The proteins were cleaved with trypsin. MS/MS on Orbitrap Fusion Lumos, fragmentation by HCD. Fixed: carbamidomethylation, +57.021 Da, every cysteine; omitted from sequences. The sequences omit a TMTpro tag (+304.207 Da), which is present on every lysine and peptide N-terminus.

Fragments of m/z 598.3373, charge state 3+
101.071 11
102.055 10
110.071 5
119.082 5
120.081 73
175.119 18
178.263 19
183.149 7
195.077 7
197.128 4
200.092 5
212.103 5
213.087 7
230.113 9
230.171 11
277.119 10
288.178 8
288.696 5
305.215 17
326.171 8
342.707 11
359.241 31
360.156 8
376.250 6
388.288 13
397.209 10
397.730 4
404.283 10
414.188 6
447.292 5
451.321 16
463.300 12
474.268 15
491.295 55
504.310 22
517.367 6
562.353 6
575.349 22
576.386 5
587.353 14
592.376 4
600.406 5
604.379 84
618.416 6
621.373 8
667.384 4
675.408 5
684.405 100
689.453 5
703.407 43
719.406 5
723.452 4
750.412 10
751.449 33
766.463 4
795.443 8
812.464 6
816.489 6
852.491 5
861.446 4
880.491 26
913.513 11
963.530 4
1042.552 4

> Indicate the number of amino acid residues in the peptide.
A total of 12 residues.

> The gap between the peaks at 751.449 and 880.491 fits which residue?
With a residue mass of 129.043, glutamate (E) matches the gap of 129.042.

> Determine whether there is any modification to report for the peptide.
None.

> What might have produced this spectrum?
WIFETQPLDAIR
Assignment confidence: 99%

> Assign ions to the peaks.
684.405 y6; 604.379 b2; 120.081 imm. F; 491.295 b1; 751.449 b3; 359.241 y3; 880.491 b4; 175.119 y1; 305.215 intact tag; 474.268 y4; 587.353 y5; 463.300 a1; 101.071 imm. Q; 913.513 y8; 342.707 y6^2; 277.119 internal FE; 102.055 imm. E; 397.209 internal PLDA; 230.113 internal TQ; 326.171 internal PLD; 795.443 y7-NH3; 812.464 y7; 576.386 a2; 852.491 a4; 212.103 internal TQ-H2O; 723.452 a3; 963.530 b5-H2O; 397.730 y7-H2O^2; 667.384 y6-NH3; 1042.552 y9

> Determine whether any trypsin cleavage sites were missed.
No, none.